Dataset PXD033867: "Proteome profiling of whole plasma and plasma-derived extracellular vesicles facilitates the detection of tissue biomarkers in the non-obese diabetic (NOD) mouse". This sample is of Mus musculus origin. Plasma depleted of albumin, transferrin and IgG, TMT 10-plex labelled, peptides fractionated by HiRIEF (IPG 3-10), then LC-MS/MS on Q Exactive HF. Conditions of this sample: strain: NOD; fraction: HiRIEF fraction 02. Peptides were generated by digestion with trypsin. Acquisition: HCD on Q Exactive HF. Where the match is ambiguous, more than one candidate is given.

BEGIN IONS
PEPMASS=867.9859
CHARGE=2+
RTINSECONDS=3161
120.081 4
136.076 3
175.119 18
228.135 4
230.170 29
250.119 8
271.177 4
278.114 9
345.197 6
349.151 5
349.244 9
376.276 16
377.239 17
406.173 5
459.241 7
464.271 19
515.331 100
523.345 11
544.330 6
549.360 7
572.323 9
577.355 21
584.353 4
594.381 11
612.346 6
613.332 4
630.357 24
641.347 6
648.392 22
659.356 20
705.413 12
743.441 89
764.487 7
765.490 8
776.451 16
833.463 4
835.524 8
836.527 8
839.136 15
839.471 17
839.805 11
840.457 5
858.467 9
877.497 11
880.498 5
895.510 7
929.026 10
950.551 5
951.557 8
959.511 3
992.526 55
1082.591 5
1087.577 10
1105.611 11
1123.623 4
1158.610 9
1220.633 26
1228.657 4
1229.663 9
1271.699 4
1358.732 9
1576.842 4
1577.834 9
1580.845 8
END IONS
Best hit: [TMT6plex]-FSLAGATN[Deamidated]LN[Deamidated]GGLLR
Reliability: 0.99
Modifications: a TMT 6/10/11-plex tag on the N-terminus, deamidation on N8 and deamidation on N10; Formula: C74[13C]4H128N19[15N]O24; Bond coverage: 11 of 14; Source protein: Inter-alpha-trypsin inhibitor heavy chain H1 (Itih1, Q61702); Location: 359-373; Protein's organism: Mus musculus; Order not shown by the fragments: G11-L14
Peak labels:
ion	m/z
y(5)	515.331
y(7)	743.441
b(8)	992.526
tag ion	230.170
b(10)	1220.633
y(6)	630.357
b(4)	648.392
b(3)	577.355
b(2)	464.271
y(1)	175.119
b(1)	377.239
b(6)	776.451
b(5)	705.413
b(9)	1105.611
b(7)	877.497
y(11)	1087.577
a(1)	349.244
y(14)	1358.732
y(12)	1158.610
y(8)	858.467
a(3)	549.360
y(2)-17	271.177
imm F	120.081
internal-GGL	228.135
y(13)	1271.699
y(6)-17	613.332
y(9)	959.511